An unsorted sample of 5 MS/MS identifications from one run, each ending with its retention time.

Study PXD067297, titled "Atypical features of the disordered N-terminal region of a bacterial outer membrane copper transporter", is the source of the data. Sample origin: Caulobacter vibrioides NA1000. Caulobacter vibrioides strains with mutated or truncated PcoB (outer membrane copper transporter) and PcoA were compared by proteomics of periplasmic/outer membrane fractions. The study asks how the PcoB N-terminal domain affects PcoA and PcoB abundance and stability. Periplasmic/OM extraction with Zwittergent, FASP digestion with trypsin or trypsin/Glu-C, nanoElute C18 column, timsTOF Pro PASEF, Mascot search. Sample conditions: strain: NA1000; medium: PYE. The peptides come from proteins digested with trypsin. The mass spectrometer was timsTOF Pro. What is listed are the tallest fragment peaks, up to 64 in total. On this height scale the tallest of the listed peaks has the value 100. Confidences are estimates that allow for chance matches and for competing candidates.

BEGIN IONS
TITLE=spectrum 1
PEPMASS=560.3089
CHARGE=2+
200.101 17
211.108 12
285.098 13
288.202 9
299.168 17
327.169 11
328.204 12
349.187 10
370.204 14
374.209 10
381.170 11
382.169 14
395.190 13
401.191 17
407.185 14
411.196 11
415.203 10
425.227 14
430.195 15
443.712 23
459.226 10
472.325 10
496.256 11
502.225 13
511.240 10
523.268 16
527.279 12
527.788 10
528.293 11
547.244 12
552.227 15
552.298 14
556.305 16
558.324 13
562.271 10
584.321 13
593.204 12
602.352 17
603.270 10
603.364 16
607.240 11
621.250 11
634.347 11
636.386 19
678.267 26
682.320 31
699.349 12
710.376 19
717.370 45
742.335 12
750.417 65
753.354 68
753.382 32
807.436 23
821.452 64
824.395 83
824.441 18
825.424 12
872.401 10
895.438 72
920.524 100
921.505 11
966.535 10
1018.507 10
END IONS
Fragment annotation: 288.202 [y2], 472.325 [y4], 750.417 [y6], 821.452 [y7], 920.524 [y8], 200.101 [b2], 299.168 [b3], 370.204 [b4]
Candidate: AQVADYALLR, 98%
Elution time: 32.3 minutes

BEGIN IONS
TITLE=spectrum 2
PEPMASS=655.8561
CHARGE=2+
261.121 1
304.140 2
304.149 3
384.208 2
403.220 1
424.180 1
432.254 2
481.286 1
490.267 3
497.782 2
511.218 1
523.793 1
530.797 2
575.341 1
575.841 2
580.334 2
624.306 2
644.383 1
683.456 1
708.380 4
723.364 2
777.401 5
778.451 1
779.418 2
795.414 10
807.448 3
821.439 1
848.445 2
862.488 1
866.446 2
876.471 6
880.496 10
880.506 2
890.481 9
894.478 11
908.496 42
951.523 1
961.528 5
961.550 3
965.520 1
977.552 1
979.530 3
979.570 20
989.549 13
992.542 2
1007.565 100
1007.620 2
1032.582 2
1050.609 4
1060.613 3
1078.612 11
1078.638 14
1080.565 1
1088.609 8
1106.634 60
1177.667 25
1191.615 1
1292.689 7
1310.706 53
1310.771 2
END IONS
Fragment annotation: 304.149 [y3], 403.220 [y4], 708.380 [b5], 795.414 [b6], 908.496 [b7], 1007.565 [b8], 1106.634 [b9], 1177.667 [b10], 777.401 [b6-H2O], 890.481 [b7-H2O], 989.549 [b8-H2O], 1088.609 [b9-H2O], 580.334 [b10-H2O^2], 880.506 [a7], 979.570 [a8], 1078.638 [a9], 1310.706 [p], 261.121 [internal PY], 511.218 [internal PYYS], 624.306 [internal PYYSI]
Candidate: KRPYYSIVVAD, 99%
Elution time: 28.1 minutes

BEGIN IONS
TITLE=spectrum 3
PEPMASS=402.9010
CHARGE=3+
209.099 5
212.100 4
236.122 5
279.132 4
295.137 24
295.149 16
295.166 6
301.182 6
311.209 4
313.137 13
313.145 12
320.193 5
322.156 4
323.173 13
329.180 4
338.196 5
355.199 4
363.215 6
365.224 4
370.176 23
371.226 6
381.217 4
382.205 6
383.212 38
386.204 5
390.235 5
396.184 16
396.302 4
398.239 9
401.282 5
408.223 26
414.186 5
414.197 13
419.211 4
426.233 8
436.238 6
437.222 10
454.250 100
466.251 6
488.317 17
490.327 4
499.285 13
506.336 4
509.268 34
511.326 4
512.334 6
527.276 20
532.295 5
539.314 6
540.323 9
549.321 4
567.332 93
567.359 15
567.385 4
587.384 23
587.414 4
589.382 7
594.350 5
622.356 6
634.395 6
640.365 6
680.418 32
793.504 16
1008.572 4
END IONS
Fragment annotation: 383.212 [y3], 454.250 [y4], 567.332 [y5], 680.418 [y6], 793.504 [y7], 313.145 [b4], 414.197 [b5], 527.276 [b6], 640.365 [b7], 295.149 [y2-NH3], 436.238 [y4-H2O], 437.222 [y4-NH3], 295.137 [b4-H2O], 396.184 [b5-H2O], 509.268 [b6-H2O], 622.356 [b7-H2O], 386.204 [a5], 499.285 [a6], 212.100 [internal PGG], 329.180 [internal GGTI], 426.233 [internal PGGTI], 539.314 [internal PGGTIL]
Candidate: TPGGTILLAAHR, 99%
Elution time: 27.1 minutes

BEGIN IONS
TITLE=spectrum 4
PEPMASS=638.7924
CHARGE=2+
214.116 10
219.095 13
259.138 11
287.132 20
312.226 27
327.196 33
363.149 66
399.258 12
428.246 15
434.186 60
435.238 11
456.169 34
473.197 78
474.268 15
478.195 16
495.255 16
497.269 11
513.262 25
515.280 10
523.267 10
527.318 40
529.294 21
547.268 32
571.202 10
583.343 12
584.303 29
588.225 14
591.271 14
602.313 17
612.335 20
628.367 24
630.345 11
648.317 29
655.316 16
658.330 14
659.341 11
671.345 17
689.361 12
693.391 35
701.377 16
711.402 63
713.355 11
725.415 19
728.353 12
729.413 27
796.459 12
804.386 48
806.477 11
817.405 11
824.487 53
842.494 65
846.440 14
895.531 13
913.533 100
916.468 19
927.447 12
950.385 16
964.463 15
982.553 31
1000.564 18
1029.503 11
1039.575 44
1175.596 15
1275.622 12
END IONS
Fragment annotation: 473.197 [y4], 588.225 [y5], 950.385 [y8], 214.116 [b2], 327.196 [b3], 474.268 [b4], 689.361 [b6], 804.386 [b7], 1029.503 [b9], 456.169 [y4-NH3], 571.202 [y5-NH3], 671.345 [b6-H2O]
Candidate: NVIFNTDPQND, 99%
Elution time: 30.8 minutes

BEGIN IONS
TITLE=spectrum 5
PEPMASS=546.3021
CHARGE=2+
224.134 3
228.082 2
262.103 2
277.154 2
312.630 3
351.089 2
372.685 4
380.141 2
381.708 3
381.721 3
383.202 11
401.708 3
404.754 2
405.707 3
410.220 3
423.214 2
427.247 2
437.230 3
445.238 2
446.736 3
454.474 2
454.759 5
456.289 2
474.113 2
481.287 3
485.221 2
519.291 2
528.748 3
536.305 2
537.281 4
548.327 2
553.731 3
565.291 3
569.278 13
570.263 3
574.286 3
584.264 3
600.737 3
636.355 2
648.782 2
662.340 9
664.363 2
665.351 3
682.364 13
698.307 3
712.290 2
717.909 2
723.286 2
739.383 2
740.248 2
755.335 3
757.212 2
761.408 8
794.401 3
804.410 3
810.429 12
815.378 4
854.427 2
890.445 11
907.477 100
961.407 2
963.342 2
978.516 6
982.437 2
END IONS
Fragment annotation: 383.202 [y4], 569.278 [y5], 682.364 [y6], 810.429 [y7], 907.477 [y8], 978.516 [y9], 890.445 [y8-NH3], 423.214 [internal WHV], 437.230 [internal LWH], 565.291 [internal QLWH], 662.340 [internal PQLWH], 761.408 [internal PQLWHV]
Candidate: IAPQLWHVGA, 99%
Elution time: 38.0 minutes